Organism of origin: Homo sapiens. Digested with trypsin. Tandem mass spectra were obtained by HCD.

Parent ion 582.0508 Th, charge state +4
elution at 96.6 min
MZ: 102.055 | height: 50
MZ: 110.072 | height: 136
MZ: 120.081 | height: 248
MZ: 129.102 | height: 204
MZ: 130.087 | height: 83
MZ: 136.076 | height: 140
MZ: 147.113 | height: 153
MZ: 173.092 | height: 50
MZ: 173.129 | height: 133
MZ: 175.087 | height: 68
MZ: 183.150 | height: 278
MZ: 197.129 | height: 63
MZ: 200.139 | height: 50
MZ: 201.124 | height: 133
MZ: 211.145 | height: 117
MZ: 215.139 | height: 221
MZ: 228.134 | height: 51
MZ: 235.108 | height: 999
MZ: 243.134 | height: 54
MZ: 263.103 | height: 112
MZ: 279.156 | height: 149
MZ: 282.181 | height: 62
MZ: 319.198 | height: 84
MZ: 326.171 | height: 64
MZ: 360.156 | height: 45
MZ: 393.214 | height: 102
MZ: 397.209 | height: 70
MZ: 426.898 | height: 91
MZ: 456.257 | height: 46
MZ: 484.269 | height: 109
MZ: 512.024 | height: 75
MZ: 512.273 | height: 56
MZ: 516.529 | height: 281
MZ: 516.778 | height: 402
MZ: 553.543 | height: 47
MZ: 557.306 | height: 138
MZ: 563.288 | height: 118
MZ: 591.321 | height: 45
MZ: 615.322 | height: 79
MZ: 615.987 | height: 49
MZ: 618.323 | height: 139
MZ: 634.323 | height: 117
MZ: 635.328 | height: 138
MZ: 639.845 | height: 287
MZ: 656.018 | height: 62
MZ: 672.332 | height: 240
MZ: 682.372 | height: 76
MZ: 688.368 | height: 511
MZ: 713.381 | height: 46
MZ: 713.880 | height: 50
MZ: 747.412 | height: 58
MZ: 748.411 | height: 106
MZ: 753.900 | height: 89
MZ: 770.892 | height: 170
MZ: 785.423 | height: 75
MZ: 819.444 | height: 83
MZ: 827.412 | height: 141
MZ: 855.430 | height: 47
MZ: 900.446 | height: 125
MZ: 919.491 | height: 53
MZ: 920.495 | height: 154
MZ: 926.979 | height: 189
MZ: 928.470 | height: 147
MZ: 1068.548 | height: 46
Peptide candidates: {"DFPIAKGERQSPVDIDTHTAK": "99%"}
Molecular formula: C101H161N29O34; Monoisotopic mass: 2324.1761 Da; Bonds covered: 12 of 20; Measured neutral mass: 2324.174 Da; Order not shown by the fragments: D1-F2, A5-K6, G7-S11, P12-V13, T19-A20
Ions assigned:
102.06	imm E
110.07	imm H
120.08	imm F
129.10	y1-H2O
130.09	y1-NH3
147.11	y1
173.09	internal TA
183.15	internal PI-CO
197.13	internal PV
200.14	y2-H2O
201.12	y2-NH3
211.15	internal PI
235.11	a2
263.10	b2
279.16	y5(2+)
282.18	internal PIA
319.20	y3
360.16	b3
393.21	y7(2+)
456.26	y4
516.53	y19(4+)
516.78	y19(4+) M+1
557.31	y5
563.29	b10-NH3(2+)
615.32	b11(2+)
618.32	y17(3+)
656.02	y18(3+)
672.33	y6
688.37	y19(3+)
713.38	b13(2+)
713.88	b13(2+) M+1
770.89	b14(2+)
785.42	y7
827.41	y15(2+)
900.45	y8
926.98	y17(2+)